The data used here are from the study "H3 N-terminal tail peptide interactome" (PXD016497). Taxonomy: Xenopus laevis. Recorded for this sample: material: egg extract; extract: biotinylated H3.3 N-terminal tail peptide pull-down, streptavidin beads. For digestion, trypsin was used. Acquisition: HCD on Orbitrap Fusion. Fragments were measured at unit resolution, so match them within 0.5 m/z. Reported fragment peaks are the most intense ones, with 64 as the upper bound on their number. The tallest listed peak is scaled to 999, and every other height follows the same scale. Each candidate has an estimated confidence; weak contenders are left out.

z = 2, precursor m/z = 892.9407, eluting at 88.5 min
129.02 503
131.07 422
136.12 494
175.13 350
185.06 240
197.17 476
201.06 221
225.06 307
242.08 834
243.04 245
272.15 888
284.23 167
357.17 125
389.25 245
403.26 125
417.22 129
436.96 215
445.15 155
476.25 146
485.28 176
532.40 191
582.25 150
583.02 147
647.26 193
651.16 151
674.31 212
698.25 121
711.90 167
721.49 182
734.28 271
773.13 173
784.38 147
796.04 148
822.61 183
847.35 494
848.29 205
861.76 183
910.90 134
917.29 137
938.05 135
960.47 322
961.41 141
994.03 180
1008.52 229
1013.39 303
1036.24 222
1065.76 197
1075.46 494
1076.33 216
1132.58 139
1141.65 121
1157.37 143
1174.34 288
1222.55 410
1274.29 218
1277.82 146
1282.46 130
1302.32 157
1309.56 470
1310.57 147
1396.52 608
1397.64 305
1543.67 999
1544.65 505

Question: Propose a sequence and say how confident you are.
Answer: IQFSSFDILSDEEVR
Assignment confidence: confident, 99%

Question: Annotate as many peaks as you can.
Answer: 175.13: y1+, 403.26: y3+, 647.26: y5+, 734.28: y6+, 847.35: y7+, 960.47: y8+, 1075.46: y9+, 1222.55: y10+, 1309.56: y11+, 1396.52: y12+, 1543.67: y13+, 242.08: b2+, 389.25: b3+, 476.25: b4+, 225.06: b2-NH3+, 848.29: y7+ isotope, 961.41: y8+ isotope, 1076.33: y9+ isotope, 1310.57: y11+ isotope, 1397.64: y12+ isotope, 1544.65: y13+ isotope

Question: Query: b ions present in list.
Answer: b2, b3 and b4.

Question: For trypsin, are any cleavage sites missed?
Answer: Missed sites: 0.